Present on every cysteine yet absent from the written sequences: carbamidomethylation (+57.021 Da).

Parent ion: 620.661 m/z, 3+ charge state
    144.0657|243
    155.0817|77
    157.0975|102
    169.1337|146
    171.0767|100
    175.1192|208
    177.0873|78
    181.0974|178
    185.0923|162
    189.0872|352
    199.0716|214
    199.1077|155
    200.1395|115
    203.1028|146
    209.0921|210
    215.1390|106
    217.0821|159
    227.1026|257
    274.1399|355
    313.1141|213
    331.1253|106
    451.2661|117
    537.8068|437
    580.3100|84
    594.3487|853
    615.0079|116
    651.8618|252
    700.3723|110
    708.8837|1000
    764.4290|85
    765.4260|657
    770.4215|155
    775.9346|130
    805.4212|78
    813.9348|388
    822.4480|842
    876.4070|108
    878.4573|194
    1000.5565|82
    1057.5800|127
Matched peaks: 175.1192 (y1), 451.2661 (y3), 580.3100 (y4), 764.4290 (y6), 537.8068 (y9++), 594.3487 (y10++), 651.8618 (y11++), 708.8837 (y12++), 765.4260 (y13++), 822.4480 (y14++), 217.0821 (b2), 331.1253 (b3), 1000.5565 (y8-NH3), 1057.5800 (y9-NH3), 700.3723 (y12-NH3++), 813.9348 (y14-NH3++), 199.0716 (b2-H2O), 313.1141 (b3-H2O), 189.0872 (a2), 155.0817 (int(GP))
Sequence: DTNLNDLGPRALEIYR [firm, 99%]
Formula: C80H130N24O27 | Bonds covered: 10 of 15 | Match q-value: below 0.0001 | Protein match: Disintegrin and metalloproteinase domain-containing protein 8 (Adam8, Q05910) | Residues: 168-183 | Protein's organism: Mus musculus | Measured neutral mass: 1858.961 Da | Stretches of unproven order: D1-T2, G8-R10, A11-L12, I14-Y15

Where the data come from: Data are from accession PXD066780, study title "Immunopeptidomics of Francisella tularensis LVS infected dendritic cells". Digestion: none; peptides measured without protease treatment. Acquisition instrument: Q Exactive.